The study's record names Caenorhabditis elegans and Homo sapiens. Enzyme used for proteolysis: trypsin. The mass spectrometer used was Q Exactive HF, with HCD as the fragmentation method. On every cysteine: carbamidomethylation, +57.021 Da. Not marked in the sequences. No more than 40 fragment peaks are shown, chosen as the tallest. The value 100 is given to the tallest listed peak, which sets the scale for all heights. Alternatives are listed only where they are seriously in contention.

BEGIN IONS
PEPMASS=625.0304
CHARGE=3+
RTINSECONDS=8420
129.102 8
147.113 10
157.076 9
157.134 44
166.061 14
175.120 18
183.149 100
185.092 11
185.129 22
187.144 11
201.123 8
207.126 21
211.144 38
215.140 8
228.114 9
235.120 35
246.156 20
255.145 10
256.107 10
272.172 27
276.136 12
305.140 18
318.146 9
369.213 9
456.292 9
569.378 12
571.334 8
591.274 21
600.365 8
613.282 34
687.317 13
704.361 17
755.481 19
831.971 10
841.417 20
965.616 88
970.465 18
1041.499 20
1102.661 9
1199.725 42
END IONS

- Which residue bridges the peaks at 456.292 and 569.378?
  They sit 113.086 apart, and that matches leucine or isoleucine (L/I) (residue mass 113.084).

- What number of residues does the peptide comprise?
  Number of residues: 17.

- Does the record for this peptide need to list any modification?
  No modification to report.

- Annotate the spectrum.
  {"y1+": 175.120, "y2+": 272.172, "y4+": 456.292, "y5+": 569.378, "y7+": 755.481, "y9+": 965.616, "y11+": 1199.725, "y11++": 600.365, "y15++": 831.971, "b2+": 211.144, "y2-NH3+": 255.145, "a2+": 183.149, "int. IA-CO": 157.134, "int. IA": 185.129, "int. LT-CO": 187.144, "int. LS": 201.123, "int. PH-CO": 207.126, "int. LT": 215.140, "int. PH": 235.120, "int. FQ": 276.136}

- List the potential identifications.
  PLTSFQPHPLSVIAIPR
Match probability: 0.99

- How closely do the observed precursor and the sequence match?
  The error is +3.8 ppm, given a calculated m/z of 625.0280.